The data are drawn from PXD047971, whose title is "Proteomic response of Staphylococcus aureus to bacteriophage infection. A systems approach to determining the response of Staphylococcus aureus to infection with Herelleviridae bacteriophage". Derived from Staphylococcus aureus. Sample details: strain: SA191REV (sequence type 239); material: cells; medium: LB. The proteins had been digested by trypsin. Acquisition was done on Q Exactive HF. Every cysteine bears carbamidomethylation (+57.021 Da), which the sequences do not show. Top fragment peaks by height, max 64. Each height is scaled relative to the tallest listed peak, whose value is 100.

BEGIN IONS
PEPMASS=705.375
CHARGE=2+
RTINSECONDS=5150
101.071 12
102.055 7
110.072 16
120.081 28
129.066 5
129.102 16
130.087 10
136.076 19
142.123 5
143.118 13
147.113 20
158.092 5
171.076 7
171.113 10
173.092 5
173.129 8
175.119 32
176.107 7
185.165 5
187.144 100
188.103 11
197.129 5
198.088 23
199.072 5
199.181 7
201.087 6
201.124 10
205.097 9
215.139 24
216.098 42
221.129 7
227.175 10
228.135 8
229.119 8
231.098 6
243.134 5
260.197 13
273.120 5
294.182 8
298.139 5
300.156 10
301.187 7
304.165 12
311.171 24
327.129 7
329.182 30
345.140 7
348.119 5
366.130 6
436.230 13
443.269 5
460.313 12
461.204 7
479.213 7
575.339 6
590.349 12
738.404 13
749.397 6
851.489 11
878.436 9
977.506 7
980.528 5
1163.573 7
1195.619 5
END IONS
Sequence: TLNTEIYDSIIK (prob. 90%)
Modified residues: none | Matched intensity: 46% | Bonds covered: 9 of 11 | Protein's organism: Staphylococcus aureus | Precursor neutral mass: 1408.735 Da | Specificity: one end was not made by the enzyme
Ions assigned: 102.055 (imm E), 129.102 (y1-H2O), 130.087 (y1-NH3), 136.076 (imm Y), 147.113 (y1), 187.144 (a2), 197.129 (b2-H2O), 215.139 (b2), 260.197 (y2), 301.187 (a3), 311.171 (b3-H2O), 327.129 (NTE-H2O internal), 329.182 (b3), 345.140 (NTE internal), 348.119 (YDS-H2O internal), 366.130 (YDS internal), 460.313 (y4), 479.213 (IYDS internal), 575.339 (y5), 738.404 (y6), 851.489 (y7), 980.528 (y8), 1195.619 (y10)